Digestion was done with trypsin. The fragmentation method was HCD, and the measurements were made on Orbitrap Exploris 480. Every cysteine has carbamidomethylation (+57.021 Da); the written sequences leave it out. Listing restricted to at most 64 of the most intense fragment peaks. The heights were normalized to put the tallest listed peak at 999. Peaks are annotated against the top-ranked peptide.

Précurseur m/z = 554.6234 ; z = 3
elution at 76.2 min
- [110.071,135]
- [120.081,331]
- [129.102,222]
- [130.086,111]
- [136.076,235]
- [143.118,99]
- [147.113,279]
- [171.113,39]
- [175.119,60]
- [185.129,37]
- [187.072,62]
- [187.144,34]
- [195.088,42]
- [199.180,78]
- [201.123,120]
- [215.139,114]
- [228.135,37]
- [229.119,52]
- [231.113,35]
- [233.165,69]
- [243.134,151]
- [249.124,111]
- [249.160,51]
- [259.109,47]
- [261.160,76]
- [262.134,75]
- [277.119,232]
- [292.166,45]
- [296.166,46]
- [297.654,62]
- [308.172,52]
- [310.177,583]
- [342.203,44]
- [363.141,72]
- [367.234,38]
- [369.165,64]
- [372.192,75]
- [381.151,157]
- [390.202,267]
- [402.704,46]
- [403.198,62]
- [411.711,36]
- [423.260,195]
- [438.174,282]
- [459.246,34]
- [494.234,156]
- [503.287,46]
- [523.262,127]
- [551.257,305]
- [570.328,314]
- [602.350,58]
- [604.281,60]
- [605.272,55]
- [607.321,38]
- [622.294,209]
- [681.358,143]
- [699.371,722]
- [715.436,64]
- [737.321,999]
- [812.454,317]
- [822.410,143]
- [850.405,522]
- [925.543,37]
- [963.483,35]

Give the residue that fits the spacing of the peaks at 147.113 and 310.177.
The match is tyrosine (Y): gap 163.064, residue mass 163.063.

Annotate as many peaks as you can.
mz,ion
110.071,Imm-H
120.081,Imm-F
129.102,y1-H2O
130.086,y1-NH3
136.076,Imm-Y
143.118,internal-GI-CO
147.113,y1
171.113,internal-GI
185.129,internal-IA
187.072,internal-AD
195.088,internal-HG
201.123,internal-DL-CO
215.139,internal-IE-CO
229.119,internal-DL
233.165,internal-FL-CO
243.134,internal-IE
249.124,internal-EF-CO
259.109,internal-EF-H2O
261.160,internal-FL
277.119,internal-EF
292.166,y2-H2O
308.172,internal-HGI
310.177,y2
342.203,internal-DLI
363.141,b3-H2O
369.165,b7(2+)
372.192,internal-IEF-H2O
381.151,b3
390.202,internal-IEF
423.260,y3
438.174,b4
503.287,internal-LIEF
523.262,a5
551.257,b5
570.328,y4
604.281,b6-H2O
605.272,b6-NH3
622.294,b6
681.358,y5-H2O
699.371,y5
737.321,b7
812.454,y6
822.410,a8
850.405,b8
925.543,y7
963.483,b9

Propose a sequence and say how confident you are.
DQHGIADLIEFLYK
Confidence in the match: confident, 99%

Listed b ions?
b3, b4, b5, b6, b7, b8 and b9.

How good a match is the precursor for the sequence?
Against the calculated m/z of 554.6226, the error is +1.4 ppm.

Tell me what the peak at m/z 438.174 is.
m/z 438.174 is b4: the first 4 residues (DQHG), charge 1+.